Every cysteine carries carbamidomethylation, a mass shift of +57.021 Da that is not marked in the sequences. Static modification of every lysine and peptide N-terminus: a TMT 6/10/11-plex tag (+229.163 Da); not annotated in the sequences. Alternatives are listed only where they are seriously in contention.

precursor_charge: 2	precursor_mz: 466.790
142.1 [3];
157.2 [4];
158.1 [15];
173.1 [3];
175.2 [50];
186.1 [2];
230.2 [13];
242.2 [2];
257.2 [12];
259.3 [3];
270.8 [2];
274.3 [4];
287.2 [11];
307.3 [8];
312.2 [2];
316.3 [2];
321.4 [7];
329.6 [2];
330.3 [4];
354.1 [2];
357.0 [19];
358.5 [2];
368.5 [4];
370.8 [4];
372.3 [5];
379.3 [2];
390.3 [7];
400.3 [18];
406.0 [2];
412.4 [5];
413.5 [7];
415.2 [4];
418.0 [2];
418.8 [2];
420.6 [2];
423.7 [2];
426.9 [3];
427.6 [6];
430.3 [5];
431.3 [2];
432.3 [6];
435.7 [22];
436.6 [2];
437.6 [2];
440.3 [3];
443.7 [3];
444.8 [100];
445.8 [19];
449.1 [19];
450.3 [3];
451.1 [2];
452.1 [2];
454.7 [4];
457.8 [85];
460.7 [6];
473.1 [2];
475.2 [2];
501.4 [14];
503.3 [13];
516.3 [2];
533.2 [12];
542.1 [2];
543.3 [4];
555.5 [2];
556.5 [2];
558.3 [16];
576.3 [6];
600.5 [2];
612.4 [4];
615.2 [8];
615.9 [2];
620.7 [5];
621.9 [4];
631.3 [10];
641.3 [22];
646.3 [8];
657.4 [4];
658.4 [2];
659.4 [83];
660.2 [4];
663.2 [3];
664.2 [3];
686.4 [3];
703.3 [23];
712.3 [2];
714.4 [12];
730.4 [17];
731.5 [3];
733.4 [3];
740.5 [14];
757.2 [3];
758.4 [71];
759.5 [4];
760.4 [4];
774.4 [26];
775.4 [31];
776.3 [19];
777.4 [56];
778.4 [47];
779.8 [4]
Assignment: GLTGTVR
Estimated probability: 0.60
Competing matches: GITGTVR (prob. 0.35)
Neutral mass: 931.565 Da
Assigned peaks, taking the likeliest candidate:
y1-NH3	158.1
y1	175.2
y2-NH3	257.2
a1	259.3
y2	274.3
b1	287.2
a2	372.3
b2	400.3
y4-NH3	415.2
y4	432.3
precursor-H2O++	457.8
b3	501.4
y5-NH3	516.3
y5	533.2
b4	558.3
a5	631.3
y6	646.3
b5	659.4
b5 iso1	660.2
a6	730.4
b6-H2O	740.5
b6	758.4
b6 iso1	759.5

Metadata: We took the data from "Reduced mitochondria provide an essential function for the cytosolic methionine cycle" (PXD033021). The origin of the sample is Paratrimastix pyriformis. Conditions of this sample: material: cells; tmt channels: differential centrifugation subcellular fractions (LOPIT). The proteins had been digested by trypsin. Fragment spectra were generated by CID and measured on Orbitrap Fusion. The fragment scans are low resolution (about ±0.5 m/z).